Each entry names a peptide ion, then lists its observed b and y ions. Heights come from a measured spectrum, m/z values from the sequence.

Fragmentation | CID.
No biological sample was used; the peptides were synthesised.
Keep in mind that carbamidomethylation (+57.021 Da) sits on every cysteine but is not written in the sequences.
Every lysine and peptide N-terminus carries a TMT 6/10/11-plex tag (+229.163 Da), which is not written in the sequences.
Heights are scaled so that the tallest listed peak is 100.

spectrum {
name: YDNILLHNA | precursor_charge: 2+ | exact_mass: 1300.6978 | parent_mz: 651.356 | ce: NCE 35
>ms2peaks
(204.10,1) [y2]
(341.16,24) [y3]
(393.23,2) [b1]
(454.24,8) [y4]
(455.24,2) [y8(2+)]
(508.26,11) [b2]
(549.81,47) [b7(2+)]
(567.32,4) [y5]
(606.83,58) [b8(2+)]
(622.30,5) [b3]
(735.39,19) [b4]
(794.45,6) [y7]
(848.47,48) [b5]
(909.48,2) [y8]
(961.56,100) [b6]
(1098.61,4) [b7]
}

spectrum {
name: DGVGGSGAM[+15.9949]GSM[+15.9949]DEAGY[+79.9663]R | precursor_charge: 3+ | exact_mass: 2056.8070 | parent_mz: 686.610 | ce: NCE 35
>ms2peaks
(273.61,4) [y4(2+)]
(338.13,3) [y5(2+)]
(345.20,12) [b1]
(395.64,3) [y6(2+)]
(402.22,4) [b2]
(418.15,12) [y2]
(469.16,11) [y7(2+)]
(475.17,66) [y3]
(501.29,48) [b3]
(512.68,18) [y8(2+)]
(541.19,56) [y9(2+)]
(546.21,56) [y4]
(558.31,21) [b4]
(615.33,100) [b5]
(650.22,58) [y11(2+)]
(675.25,62) [y5]
(678.73,50) [y12(2+)]
(702.36,20) [b6]
(722.25,5) [y13(2+)]
(750.76,9) [y14(2+)]
(759.38,25) [b7]
(779.27,11) [y15(2+)]
(790.28,50) [y6]
(828.81,5) [y16(2+)]
(830.42,70) [b8]
(857.32,4) [y17(2+)]
(937.31,23) [y7]
(977.46,52) [b9]
(1024.34,15) [y8]
(1034.48,11) [b10]
(1081.37,37) [y9]
(1121.51,7) [b11]
(1228.40,5) [y10]
(1268.54,3) [b12]
}

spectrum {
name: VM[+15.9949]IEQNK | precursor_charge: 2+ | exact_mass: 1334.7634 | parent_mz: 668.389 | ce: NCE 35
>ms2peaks
(329.24,50) [b1]
(376.28,50) [y1]
(618.38,100) [y3]
(747.42,50) [y4]
(1007.54,50) [y6]
}

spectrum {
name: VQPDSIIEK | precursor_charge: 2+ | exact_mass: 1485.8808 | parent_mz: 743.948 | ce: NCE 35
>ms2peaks
(329.24,28) [b1]
(376.28,41) [y1]
(457.30,47) [b2]
(467.28,2) [y6(2+)]
(505.32,28) [y2]
(515.80,5) [y7(2+)]
(554.35,2) [b3]
(579.83,2) [y8(2+)]
(618.40,21) [y3]
(669.38,64) [b4]
(731.49,13) [y4]
(756.41,6) [b5]
(818.52,100) [y5]
(869.49,10) [b6]
(933.55,7) [y6]
(982.58,15) [b7]
(1030.60,87) [y7]
(1111.62,26) [b8]
(1158.66,21) [y8]
}

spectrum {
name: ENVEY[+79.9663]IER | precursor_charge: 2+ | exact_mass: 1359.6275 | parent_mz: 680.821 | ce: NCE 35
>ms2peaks
(304.16,13) [y2]
(359.21,40) [b1]
(417.25,6) [y3]
(473.26,40) [b2]
(572.32,33) [b3]
(660.28,66) [y4]
(701.37,94) [b4]
(789.32,22) [y5]
(888.39,29) [y6]
(944.40,60) [b5]
(1002.43,51) [y7]
(1057.48,36) [b6]
(1186.52,100) [b7]
}